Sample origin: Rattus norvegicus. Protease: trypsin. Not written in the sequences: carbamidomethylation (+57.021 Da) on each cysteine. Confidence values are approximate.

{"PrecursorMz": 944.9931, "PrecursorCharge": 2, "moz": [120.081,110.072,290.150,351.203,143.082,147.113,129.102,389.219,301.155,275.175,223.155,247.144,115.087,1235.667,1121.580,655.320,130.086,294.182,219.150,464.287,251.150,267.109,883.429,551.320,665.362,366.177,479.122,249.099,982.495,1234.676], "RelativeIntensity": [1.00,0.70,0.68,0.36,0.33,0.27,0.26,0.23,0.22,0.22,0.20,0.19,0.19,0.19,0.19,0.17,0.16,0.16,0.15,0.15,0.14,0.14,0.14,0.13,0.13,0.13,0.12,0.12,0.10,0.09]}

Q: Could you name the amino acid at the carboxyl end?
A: K, that is, lysine.

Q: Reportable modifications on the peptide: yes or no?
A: Yes. Modification(s): carbamylation on the N-terminus.

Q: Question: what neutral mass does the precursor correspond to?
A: The m/z less the proton mass (1.00728), all multiplied by 2, is 1887.972 Da.

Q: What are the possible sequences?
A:
* [Carbamyl]-VFVEHIDVLENSLGFK [probable, 85%]

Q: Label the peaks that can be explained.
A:
m/z 120.081: Imm-F
m/z 110.072: Imm-H
m/z 290.150: b2
m/z 351.203: y3
m/z 143.082: b1
m/z 147.113: y1
m/z 129.102: y1-H2O
m/z 389.219: b3
m/z 223.155: int HI-CO
m/z 247.144: int FV
m/z 115.087: a1
m/z 1121.580: y10
m/z 655.320: b5
m/z 130.086: y1-NH3
m/z 294.182: y2
m/z 219.150: int FV-CO
m/z 464.287: y4
m/z 251.150: int HI
m/z 267.109: int EH
m/z 883.429: b7
m/z 551.320: y5
m/z 665.362: y6
m/z 366.177: int VEH
m/z 249.099: int EH-H2O
m/z 982.495: b8
m/z 1234.676: y11

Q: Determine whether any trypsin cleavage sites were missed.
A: Missed cleavages: none.

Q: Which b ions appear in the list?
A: b1, b2, b3, b5, b7 and b8.

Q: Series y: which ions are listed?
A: y1, y2, y3, y4, y5, y6, y10 and y11.

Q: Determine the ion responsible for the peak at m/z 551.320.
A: The identity of the m/z 551.320 peak is y5: the last 5 residues (SLGFK), charge 1+.